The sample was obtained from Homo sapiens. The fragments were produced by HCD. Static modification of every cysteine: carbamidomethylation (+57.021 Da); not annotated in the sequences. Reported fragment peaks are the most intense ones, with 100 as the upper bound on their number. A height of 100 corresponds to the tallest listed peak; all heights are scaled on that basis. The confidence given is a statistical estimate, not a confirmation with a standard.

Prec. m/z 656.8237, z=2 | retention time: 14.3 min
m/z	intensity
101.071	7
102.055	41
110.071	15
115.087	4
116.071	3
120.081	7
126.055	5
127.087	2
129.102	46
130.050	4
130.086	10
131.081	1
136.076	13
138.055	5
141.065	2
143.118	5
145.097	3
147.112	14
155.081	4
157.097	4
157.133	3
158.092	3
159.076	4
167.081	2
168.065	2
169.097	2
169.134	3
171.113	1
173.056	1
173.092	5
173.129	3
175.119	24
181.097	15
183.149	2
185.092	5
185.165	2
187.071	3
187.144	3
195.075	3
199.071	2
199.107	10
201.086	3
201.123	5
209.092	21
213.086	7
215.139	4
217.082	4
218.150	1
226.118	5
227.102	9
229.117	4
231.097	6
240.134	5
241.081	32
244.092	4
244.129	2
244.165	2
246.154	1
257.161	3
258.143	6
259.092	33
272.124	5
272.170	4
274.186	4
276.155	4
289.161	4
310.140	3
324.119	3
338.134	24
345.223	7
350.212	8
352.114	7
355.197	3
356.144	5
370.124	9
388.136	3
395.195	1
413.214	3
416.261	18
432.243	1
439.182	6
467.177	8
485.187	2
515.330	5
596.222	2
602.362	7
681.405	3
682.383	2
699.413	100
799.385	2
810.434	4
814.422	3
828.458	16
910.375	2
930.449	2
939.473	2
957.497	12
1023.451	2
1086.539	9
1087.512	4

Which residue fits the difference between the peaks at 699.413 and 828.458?
It works out to 129.045, which fits glutamate (E) (residue mass 129.043).

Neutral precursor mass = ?
1311.633 Da, which is the difference m/z − 1.00728 multiplied by 2.

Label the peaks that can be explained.
y1 +R (175.119); y2 +V (274.186); y3 +A (345.223); y4 +A (416.261); y5 +V (515.330); y6 +S (602.362); y7 +P (699.413); y7^2 (350.212); y8 +E (828.458); y9 +E (957.497); y10 +E (1086.539); b2 +EP (227.102); b3 +E (356.144); b4 +E (485.187); y1-NH3 (158.092); y2-NH3 (257.161); y7-H2O (681.405); y7-NH3 (682.383); b2-H2O (209.092); b3-H2O (338.134); b4-H2O (467.177); b5-H2O (596.222); a1 (102.055); a2 (199.107); internal-VA-CO (143.118); internal-PS-CO (157.097); internal-PS-H2O (167.081); internal-VA (171.113); internal-PS (185.092); internal-EE-CO (231.097); internal-SVA-H2O (240.134); internal-EE-H2O (241.081); internal-SVA (258.143); internal-EE (259.092); internal-PSVA (355.197); internal-EEE-H2O (370.124); internal-EEE (388.136)

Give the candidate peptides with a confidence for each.
EPEEEPSVAAVR
Certainty: 0.99